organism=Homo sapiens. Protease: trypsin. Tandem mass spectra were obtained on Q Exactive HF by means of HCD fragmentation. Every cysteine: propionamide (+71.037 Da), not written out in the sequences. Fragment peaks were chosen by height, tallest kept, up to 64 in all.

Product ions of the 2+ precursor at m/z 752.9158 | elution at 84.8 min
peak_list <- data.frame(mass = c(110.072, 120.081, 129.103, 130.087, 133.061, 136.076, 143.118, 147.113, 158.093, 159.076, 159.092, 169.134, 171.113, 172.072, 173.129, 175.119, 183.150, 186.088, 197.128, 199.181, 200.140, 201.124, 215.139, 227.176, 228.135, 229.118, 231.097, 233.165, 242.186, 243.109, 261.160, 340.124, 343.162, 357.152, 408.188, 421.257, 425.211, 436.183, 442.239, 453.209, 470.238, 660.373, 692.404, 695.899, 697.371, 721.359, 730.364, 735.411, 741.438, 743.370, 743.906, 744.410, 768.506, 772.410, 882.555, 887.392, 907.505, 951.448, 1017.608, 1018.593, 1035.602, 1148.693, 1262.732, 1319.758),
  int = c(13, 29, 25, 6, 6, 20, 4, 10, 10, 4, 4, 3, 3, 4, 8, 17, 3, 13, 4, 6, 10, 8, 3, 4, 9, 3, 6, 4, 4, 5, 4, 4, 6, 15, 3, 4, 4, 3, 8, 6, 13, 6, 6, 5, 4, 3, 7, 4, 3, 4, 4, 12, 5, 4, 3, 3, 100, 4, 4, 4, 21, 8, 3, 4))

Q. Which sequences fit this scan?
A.
* NAGNLKPLFEFVR [almost certain]

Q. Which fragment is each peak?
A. 175.119 y1 +R | 421.257 y3 +FV | 697.371 y5 +FE | 907.505 y7 +PL | 1035.602 y8 +K | 1148.693 y9 +L | 1262.732 y10 +N | 1319.758 y11 +G | 660.373 y11^2+ | 695.899 y12^2+ +A | 186.088 b2 +NA | 243.109 b3 +G | 357.152 b4 +N | 470.238 b5 +L | 340.124 b4-NH3 | 453.209 b5-NH3 | 158.093 a2 | 743.906 precursor-H2O^2+ | 744.410 precursor-NH3^2+ | 172.072 internal-GN | 200.140 internal-NL-CO | 228.135 internal-NL | 233.165 internal-LF-CO | 242.186 internal-LK | 261.160 internal-LF | 120.081 imm F

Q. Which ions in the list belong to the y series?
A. y1, y3, y5, y7, y8, y9, y10, y11 and y12.